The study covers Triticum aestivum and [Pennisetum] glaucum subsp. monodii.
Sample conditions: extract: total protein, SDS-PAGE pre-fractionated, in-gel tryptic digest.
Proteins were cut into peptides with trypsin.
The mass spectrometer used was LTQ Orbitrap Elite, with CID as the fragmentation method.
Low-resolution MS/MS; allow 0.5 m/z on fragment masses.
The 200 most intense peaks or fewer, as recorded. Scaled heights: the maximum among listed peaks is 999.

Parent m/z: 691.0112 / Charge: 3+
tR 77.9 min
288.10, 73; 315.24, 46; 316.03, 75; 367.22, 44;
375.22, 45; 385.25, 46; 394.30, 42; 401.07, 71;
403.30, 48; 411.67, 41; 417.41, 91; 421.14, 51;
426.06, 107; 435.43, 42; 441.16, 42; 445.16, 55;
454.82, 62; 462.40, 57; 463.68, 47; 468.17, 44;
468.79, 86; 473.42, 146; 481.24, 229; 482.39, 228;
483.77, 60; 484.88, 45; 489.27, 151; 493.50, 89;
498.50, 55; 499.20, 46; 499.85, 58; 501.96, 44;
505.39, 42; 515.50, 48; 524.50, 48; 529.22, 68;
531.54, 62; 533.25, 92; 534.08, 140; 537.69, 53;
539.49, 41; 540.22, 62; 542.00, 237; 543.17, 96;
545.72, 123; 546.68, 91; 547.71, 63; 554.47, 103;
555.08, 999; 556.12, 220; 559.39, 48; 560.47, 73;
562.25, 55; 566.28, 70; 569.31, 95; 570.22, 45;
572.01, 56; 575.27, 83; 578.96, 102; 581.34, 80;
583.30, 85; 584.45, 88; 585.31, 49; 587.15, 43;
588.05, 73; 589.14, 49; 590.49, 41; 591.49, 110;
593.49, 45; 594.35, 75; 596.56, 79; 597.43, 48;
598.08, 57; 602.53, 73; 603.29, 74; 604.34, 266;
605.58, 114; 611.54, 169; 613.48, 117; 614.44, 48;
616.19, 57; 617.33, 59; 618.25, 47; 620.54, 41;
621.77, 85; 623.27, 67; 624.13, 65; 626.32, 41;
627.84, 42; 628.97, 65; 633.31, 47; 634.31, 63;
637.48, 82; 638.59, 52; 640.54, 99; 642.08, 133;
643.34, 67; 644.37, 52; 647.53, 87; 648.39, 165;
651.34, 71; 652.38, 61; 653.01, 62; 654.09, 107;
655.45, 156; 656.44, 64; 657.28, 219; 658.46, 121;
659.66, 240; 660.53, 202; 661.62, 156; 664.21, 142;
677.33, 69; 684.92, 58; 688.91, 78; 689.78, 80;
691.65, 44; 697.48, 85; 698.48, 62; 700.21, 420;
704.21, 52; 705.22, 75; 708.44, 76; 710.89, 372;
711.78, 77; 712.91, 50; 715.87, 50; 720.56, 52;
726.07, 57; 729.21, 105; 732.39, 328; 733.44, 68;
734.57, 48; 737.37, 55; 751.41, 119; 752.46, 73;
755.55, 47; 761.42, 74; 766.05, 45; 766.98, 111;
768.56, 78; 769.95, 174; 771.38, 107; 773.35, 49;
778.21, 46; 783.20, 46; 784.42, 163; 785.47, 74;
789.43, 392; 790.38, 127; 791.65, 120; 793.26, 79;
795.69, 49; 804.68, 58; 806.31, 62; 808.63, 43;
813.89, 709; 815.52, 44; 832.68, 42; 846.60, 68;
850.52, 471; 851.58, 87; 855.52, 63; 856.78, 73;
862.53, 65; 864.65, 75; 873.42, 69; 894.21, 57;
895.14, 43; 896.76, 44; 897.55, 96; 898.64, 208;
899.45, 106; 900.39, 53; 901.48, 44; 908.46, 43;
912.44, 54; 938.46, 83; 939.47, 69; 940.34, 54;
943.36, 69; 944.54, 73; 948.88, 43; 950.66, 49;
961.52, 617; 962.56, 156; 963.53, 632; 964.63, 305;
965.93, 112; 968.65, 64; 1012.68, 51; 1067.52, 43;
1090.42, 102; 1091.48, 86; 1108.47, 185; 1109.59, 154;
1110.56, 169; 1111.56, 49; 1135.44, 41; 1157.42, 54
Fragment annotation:
m/z 375.22: y3
m/z 489.27: y4
m/z 604.34: y5
m/z 732.39: y7
m/z 789.43: y8
m/z 961.52: y10
m/z 481.24: y10(2+)
m/z 1108.47: y11
m/z 555.08: y11(2+)
m/z 611.54: y12(2+)
m/z 751.41: b7
m/z 850.52: b8
m/z 963.53: b9
m/z 1110.56: b10
m/z 613.48: b11(2+)
m/z 642.08: b12(2+)
m/z 771.38: y8-H2O
m/z 752.46: b7+i
m/z 790.38: y8+i
m/z 851.58: b8+i
m/z 962.56: y10+i
m/z 964.63: b9+i
m/z 1109.59: y11+i
m/z 1111.56: b10+i
Sequences that fit:
#1 GLLHSDQVLFN(+0.98)GGGADNTVR | 0.98
Modified residues: deamidation on N11
Precursor error: -0.6 ppm
Share of listed intensity explained: 29%
Observed mass: 2070.012 Da
Stretches of unproven order: G1-Q7, G14-A15, T18-R20